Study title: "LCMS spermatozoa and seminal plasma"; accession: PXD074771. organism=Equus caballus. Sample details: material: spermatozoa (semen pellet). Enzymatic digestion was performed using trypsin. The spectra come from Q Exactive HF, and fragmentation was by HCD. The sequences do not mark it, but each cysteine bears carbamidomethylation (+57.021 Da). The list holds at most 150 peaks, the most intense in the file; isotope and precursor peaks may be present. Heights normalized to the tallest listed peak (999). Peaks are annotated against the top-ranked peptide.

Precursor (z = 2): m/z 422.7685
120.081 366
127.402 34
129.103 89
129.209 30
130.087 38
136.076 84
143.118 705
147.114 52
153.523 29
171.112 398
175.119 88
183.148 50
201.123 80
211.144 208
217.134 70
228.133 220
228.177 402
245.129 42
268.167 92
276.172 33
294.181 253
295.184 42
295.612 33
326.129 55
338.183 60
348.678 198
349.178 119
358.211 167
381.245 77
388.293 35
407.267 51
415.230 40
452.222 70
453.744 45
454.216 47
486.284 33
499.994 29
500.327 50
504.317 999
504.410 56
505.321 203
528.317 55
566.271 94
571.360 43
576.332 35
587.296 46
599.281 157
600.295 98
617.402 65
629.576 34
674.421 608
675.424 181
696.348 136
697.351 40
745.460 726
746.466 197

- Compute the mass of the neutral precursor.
  Take the m/z, subtract 1.00728, multiply what remains by 2, and you get 843.522 Da.

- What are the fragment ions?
  y1+ +K 147.114, y2+ +F 294.181, y3+ +L 407.267, y4+ +P 504.317, y5+ +L 617.402, y6+ +G 674.421, y7+ +A 745.460, b2+ +VA 171.112, b3+ +G 228.133, y1-H2O+ 129.103, y1-NH3+ 130.087, y2-H2O+ 276.172, a2+ 143.118, LP-CO internal 183.148, LP internal 211.144, GLP internal 268.167, PLF internal 358.211, imm. F 120.081, y2+ isotope 295.184, y4+ isotope 505.321, y6+ isotope 675.424, y7+ isotope 746.466

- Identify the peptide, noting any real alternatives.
  - VAGLPLFK	confident

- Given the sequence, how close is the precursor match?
  The calculated m/z is 422.7682, so the error is +0.7 ppm.